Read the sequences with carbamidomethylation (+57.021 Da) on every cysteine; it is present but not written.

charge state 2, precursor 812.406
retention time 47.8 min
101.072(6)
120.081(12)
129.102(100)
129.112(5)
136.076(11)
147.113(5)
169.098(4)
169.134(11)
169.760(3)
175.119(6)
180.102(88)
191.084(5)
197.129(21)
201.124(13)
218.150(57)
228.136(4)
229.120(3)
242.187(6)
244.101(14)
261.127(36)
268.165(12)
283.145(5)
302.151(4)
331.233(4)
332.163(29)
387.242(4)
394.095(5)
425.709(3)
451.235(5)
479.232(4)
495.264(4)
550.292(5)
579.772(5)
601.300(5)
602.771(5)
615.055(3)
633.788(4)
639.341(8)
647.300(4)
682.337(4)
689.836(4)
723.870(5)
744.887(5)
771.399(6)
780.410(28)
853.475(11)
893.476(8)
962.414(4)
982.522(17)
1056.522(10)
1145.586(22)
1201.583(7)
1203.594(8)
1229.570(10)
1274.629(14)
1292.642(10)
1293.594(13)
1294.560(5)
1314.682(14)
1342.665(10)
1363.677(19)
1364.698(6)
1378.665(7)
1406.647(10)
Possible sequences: no reliable match

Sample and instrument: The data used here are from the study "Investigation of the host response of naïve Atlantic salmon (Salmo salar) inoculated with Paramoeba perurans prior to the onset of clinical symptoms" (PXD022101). Sample: Salmo salar. Sample conditions: material: blood serum. Proteins were subjected to digestion with trypsin. Fragment spectra were generated by HCD and measured on Q Exactive.